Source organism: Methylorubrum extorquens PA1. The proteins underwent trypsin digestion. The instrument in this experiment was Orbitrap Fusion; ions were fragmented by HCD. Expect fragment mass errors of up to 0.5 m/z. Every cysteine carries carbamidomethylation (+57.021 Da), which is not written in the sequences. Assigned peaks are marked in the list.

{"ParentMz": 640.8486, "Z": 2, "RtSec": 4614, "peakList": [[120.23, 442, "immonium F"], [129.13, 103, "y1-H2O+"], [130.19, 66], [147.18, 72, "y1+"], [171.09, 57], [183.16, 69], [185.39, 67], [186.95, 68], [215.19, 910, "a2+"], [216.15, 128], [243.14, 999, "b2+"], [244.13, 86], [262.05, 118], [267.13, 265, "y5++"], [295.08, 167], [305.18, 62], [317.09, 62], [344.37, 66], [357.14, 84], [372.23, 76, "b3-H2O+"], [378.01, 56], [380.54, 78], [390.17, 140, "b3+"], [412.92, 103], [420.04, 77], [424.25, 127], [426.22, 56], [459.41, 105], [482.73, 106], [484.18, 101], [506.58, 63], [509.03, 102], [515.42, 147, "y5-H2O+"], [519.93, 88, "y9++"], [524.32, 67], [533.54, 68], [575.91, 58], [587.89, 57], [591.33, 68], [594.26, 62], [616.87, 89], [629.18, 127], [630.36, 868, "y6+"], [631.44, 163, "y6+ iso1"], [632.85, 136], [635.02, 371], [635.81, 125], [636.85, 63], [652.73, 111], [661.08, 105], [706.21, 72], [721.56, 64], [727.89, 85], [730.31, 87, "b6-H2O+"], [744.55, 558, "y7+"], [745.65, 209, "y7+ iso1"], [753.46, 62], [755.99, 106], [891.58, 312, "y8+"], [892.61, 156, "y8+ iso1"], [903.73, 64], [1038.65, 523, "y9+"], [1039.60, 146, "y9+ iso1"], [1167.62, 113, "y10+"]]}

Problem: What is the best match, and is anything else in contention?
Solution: LEFFNPISSVK [confident]